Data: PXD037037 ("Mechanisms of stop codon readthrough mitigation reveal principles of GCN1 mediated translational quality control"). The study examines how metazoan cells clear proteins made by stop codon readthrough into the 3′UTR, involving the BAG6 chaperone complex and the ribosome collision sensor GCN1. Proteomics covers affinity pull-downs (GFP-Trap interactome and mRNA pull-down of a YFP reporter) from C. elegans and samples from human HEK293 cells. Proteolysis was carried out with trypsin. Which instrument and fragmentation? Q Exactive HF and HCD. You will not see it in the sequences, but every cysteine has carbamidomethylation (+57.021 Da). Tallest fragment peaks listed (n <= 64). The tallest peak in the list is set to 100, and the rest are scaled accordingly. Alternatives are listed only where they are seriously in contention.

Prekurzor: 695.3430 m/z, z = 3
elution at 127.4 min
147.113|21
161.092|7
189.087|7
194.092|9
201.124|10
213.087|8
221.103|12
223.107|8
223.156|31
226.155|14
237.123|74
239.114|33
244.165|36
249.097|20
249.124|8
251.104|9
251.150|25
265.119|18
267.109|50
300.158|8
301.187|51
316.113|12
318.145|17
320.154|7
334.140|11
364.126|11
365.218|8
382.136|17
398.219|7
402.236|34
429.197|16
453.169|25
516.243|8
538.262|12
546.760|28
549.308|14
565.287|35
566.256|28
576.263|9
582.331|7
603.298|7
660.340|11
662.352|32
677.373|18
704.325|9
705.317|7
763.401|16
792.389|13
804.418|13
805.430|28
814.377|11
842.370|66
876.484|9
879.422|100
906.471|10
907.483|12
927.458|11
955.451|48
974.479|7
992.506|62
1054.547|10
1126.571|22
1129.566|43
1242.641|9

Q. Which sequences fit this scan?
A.
  HEDAIEFIHISDQFTGPK | 0.99

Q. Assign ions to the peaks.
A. 147.113 y1+; 244.165 y2+; 301.187 y3+; 402.236 y4+; 549.308 y5+; 792.389 y7+; 879.422 y8+; 992.506 y9+; 1129.566 y10+; 565.287 y10++; 1242.641 y11+; 267.109 b2+; 382.136 b3+; 453.169 b4+; 566.256 b5+; 842.370 b7+; 955.451 b8+; 546.760 b9++; 603.298 b10++; 704.325 b12++; 226.155 y2-H2O+; 660.340 y6-NH3+; 249.097 b2-H2O+; 364.126 b3-H2O+; 239.114 a2+; 538.262 a5+; 814.377 a7+; 927.458 a8+; 201.124 internal IS; 223.156 internal IH-CO; 249.124 internal FT; 251.150 internal IH; 300.158 internal DAI; 316.113 internal EDA; 398.219 internal FIH; 429.197 internal EDAI